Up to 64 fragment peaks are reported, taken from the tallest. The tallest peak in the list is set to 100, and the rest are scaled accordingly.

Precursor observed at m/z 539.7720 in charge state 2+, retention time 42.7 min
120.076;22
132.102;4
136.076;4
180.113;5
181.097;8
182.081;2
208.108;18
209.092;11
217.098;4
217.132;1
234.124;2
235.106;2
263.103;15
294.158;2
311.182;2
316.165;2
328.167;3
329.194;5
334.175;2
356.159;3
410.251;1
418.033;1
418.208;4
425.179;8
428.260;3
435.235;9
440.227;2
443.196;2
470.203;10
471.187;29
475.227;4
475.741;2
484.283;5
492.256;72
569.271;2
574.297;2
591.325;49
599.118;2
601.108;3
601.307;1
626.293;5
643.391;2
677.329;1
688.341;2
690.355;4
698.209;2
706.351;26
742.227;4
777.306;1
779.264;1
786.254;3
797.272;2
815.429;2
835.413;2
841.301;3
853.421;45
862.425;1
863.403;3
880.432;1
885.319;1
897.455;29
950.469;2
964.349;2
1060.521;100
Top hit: QPFDVGPRY
Est. probability: 99%
Calculated mass: 1077.5243 Da; Share of listed intensity explained: 62%; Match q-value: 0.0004; Protein match: Mitogen-activated protein kinase 3 (MAPK3, P27361); Species: Homo sapiens; Observed mass: 1077.529 Da; Order not shown by the fragments: P7-R8
Peak assignments: 492.256 -> y4, 591.325 -> y5, 853.421 -> y7, 471.187 -> b4-NH3, 897.455 -> b8, 706.351 -> y6, 208.108 -> b2-H2O, 263.103 -> int(FD), 209.092 -> b2-NH3, 470.203 -> b4-H2O, 435.235 -> y3, 626.293 -> b6-H2O, 475.227 -> y4-NH3, 418.208 -> y3-NH3, 136.076 -> Imm-Y, 356.159 -> b3-NH3, 950.469 -> y8, 182.081 -> y1, 835.413 -> y7-H2O, 235.106 -> int(FD-CO), 311.182 -> int(GPR), 688.341 -> y6-H2O, 574.297 -> y5-NH3, 569.271 -> b5-H2O, 475.741 -> y8^2, 440.227 -> b8-H2O^2, 880.432 -> b8-NH3, 410.251 -> int(VGPR)

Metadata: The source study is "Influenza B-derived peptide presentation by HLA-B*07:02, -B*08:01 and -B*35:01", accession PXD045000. Organism of origin: Homo sapiens. Recorded for this sample: strain: C1R.B*35:01; material: B-lymphoblastoid cells; genotype: transfected with HLA-B*35:01; treatment: uninfected; extract: HLA class I peptides immunopurified with W6/32 antibody; fraction: pool 6. Protease treatment was omitted before the peptides were measured. These spectra were measured on Q Exactive.